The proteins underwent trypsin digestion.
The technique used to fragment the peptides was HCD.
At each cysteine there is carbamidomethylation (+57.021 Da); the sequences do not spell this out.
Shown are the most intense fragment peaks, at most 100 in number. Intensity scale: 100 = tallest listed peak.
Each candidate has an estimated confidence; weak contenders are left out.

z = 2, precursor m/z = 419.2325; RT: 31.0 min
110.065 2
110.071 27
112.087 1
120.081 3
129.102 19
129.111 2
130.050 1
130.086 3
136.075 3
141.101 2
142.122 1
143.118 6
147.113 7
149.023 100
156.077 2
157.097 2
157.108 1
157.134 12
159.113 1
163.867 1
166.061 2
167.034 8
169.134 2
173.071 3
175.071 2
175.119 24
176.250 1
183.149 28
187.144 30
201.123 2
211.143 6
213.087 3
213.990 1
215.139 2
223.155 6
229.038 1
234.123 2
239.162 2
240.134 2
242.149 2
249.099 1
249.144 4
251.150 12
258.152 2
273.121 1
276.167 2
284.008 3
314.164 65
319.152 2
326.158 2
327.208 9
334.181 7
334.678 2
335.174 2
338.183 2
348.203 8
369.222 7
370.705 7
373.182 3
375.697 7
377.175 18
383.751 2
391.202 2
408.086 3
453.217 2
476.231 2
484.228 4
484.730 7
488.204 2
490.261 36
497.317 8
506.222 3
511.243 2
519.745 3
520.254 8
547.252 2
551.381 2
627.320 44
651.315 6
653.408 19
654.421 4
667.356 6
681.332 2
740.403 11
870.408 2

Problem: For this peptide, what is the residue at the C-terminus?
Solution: R (arginine).

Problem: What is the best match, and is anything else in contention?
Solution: PLHLSDR, 95%

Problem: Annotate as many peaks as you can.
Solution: 175.119: y1; 377.175: y3; 490.261: y4; 627.320: y5; 314.164: y5(2+); 740.403: y6; 370.705: y6(2+); 211.143: b2; 348.203: b3; 157.108: y1-H2O; 273.121: y2-NH3; 183.149: a2; 201.123: internal LS; 223.155: internal LH-CO; 251.150: internal LH; 338.183: internal HLS; 110.071: imm. H; 112.087: imm. R-NH3

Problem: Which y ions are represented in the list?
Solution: y1, y3, y4, y5 and y6.